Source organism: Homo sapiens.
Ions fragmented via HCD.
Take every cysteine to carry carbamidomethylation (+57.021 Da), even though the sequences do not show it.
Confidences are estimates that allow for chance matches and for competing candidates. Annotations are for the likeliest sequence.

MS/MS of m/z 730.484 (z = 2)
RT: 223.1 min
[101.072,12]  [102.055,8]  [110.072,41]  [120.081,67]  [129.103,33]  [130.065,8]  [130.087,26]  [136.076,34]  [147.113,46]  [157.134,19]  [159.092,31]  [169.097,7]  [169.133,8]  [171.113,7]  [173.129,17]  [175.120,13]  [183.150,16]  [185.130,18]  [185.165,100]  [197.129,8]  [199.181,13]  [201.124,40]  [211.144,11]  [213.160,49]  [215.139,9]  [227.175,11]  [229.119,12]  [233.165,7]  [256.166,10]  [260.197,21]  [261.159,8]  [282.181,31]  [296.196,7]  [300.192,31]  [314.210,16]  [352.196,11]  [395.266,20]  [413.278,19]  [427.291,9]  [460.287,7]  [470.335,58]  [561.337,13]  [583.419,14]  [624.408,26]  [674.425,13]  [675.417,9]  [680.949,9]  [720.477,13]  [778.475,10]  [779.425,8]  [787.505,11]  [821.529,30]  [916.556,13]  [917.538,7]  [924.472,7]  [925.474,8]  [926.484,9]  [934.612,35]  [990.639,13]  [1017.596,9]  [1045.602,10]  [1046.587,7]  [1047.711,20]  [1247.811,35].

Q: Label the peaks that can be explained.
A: 147.113 y1 +K; 260.197 y2 +L; 470.335 y4 +PL; 583.419 y5 +L; 720.477 y6 +H; 821.529 y7 +T; 934.612 y8 +L; 1247.811 y11 +SLL; 624.408 y11 2+; 680.949 y12 2+ +I; 213.160 b2 +VI; 300.192 b3 +S; 413.278 b4 +L; 990.639 b9; 129.103 y1-H2O; 130.087 y1-NH3; 282.181 b3-H2O; 395.266 b4-H2O; 185.165 a2; 173.129 int. IS-CO; 183.150 int. LP-CO; 197.129 int. LT-H2O; 199.181 int. LL-CO; 201.124 int. IS; 211.144 int. LP; 215.139 int. LT; 227.175 int. LL; 296.196 int. ISL-H2O; 314.210 int. ISL; 352.196 int. LTH; 427.291 int. ISLL; 110.072 H immonium

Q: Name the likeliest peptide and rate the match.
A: VISLLLTHLPLLK
ID confidence: 0.99

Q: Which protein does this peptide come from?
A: Protein Smaug homolog 1 (SAMD4A, Q9UPU9), residues 79 to 91.

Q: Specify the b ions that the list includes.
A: b2, b3, b4 and b9.